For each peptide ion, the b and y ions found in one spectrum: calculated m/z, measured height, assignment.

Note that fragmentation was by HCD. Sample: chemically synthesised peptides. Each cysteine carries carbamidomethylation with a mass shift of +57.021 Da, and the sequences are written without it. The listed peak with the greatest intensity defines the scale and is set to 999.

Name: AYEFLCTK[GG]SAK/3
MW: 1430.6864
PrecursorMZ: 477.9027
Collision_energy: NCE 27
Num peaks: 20
147.1128 160 y1+
218.1499 70 y2+
235.1077 450 b2+
305.1819 250 y3+
324.6874 40 y5++
364.1503 160 b3+
404.7027 190 y6++
461.2448 280 y7++
511.2187 100 b4+
534.7789 250 y8++
547.3198 250 y4+
599.3002 140 y9++
624.3028 70 b5+
643.2977 70 b10++
648.3675 619 y5+
680.8319 130 y10++
808.3982 999 y6+
921.4822 460 y7+
1068.5507 110 y8+
1197.5933 20 y9+

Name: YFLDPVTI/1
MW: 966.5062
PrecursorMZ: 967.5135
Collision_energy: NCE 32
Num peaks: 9
233.1496 599 y2+
311.1390 879 b2+
424.2231 130 b3+
429.2708 999 y4+
539.2500 410 b4+
544.2977 100 y5+
636.3028 170 b5+
735.3712 140 b6+
836.4189 50 b7+

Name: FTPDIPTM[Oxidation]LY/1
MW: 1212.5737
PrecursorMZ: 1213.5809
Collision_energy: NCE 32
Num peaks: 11
249.1234 80 b2+
295.1652 20 y2+
442.2006 170 y3+
461.2031 50 b4+
543.2483 80 y4+
574.2871 50 b5+
640.3011 999 y5+
753.3851 90 y6+
919.4230 30 b8+
965.4648 140 y8+
1032.5071 10 b9+

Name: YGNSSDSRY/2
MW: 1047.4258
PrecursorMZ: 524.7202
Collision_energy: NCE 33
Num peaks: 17
182.0812 30 y1+
221.0921 380 b2+
335.1350 170 b3+
338.1823 30 y2+
357.6563 10 y6++
414.6778 50 y7++
422.1670 70 b4+
425.2143 420 y3+
434.1832 50 b8++
443.1885 20 y8++
540.2413 260 y4+
624.2260 10 b6+
627.2733 559 y5+
714.3053 659 y6+
828.3483 629 y7+
867.3591 70 b8+
885.3697 999 y8+

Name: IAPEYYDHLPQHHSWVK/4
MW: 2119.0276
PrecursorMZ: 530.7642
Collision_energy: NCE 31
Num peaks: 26
147.1128 301 y1+
185.1284 666 b2+
246.1812 143 y2+
328.6794 174 y5++
397.2088 143 y6++
423.5598 63 y10+++
432.2605 111 y3+
509.7645 936 y8++
516.2565 32 y12+++
519.2925 190 y4+
566.3065 190 y9++
570.6110 238 y13+++
613.6251 95 y14+++
634.8360 285 y10++
645.9761 999 y15+++
656.3515 285 y5+
664.3195 79 b11++
669.6551 111 y16+++
692.3495 174 y11++
732.8489 48 b12++
773.8811 222 y12++
793.4104 222 y6+
855.4128 682 y13++
919.9341 365 y14++
1018.5217 793 y8+
1131.6058 79 y9+

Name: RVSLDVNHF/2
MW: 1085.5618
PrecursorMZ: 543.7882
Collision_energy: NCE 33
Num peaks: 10
166.0863 100 y1+
303.1452 260 y2+
417.1881 40 y3+
456.2929 30 b4+
461.2487 180 b8++
516.2565 40 y4+
571.3198 500 b5+
670.3882 170 b6+
784.4312 999 b7+
921.4901 30 b8+

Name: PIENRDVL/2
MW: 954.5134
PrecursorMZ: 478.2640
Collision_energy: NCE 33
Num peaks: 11
132.1019 50 y1+
211.1441 130 b2+
340.1867 30 b3+
363.1825 300 b6++
412.7167 50 b7++
502.2984 20 y4+
616.3413 240 y5+
725.3577 80 b6+
745.3839 999 y6+
824.4261 40 b7+
858.4680 589 y7+

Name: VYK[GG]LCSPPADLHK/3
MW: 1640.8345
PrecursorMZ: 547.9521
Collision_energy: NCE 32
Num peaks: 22
147.1128 120 y1+
253.1421 30 b3++
263.1390 100 b2+
284.1717 150 y2+
340.6899 120 y6++
389.2163 430 y7++
397.2558 80 y3+
432.7323 20 y8++
505.2769 140 b3+
512.2827 130 y4+
512.7477 20 y9++
530.2682 30 b8++
618.3610 90 b4+
680.3726 999 y6+
690.3586 120 y11++
748.3718 40 b12++
771.8903 60 y12++
777.4254 739 y7+
864.4574 200 y8+
865.4236 190 b6+
1024.4880 120 y9+
1137.5721 90 y10+

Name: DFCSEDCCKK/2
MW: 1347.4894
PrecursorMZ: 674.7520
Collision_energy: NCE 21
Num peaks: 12
147.1128 60 y1+
263.1026 110 b2+
423.1333 210 b3+
435.2384 40 y3+
543.7043 819 y8++
595.2690 390 y4+
617.2385 999 y9++
710.2960 240 y5+
754.2349 180 b6+
839.3386 110 y6+
926.3706 480 y7+
1086.4012 240 y8+